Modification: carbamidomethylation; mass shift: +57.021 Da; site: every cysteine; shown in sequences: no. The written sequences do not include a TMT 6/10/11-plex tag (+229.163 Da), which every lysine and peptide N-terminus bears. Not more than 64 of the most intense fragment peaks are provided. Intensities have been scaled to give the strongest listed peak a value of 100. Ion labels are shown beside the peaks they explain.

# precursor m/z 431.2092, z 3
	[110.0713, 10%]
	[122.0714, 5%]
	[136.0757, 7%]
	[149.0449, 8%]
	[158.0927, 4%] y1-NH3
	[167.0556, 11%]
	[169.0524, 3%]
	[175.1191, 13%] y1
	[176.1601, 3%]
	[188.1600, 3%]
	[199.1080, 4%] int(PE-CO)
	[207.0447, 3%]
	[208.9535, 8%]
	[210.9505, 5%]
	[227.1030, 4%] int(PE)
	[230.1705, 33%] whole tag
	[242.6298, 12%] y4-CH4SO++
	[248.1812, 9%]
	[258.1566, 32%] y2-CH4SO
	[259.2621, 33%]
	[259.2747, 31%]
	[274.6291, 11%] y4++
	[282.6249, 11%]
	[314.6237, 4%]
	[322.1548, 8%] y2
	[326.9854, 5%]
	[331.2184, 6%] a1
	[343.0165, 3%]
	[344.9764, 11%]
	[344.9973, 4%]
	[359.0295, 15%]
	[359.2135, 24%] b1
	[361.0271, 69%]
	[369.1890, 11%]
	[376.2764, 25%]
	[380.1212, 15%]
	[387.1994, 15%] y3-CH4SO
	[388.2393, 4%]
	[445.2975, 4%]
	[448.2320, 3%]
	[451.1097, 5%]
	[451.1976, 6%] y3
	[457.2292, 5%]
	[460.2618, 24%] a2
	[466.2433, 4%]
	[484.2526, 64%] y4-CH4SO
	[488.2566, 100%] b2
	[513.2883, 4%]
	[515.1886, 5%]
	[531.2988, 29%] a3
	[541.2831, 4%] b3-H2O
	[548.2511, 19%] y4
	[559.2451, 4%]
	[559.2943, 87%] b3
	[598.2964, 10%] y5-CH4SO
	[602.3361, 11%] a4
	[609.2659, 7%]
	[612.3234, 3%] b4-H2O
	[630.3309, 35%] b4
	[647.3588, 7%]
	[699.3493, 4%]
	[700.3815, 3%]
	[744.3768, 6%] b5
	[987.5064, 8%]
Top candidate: EEAANPEM(+15.99)R [0.99]
Modifications: oxidation on M8
Precursor mass error: -1.5 ppm
Matched intensity: 60%
Source protein: Uncharacterized membrane protein YuzA (yuzA, O32087)
Position in protein: 70-78
Measured neutral mass: 1290.606 Da

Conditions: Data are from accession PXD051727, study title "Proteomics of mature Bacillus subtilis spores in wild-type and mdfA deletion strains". Sample from Bacillus subtilis PY79. Recorded for this sample: strain: PY79; material: mature spores; extract: high pH reversed-phase peptide fraction; fraction: 1. Proteolysis was carried out with trypsin. Spectra were acquired on Orbitrap Fusion.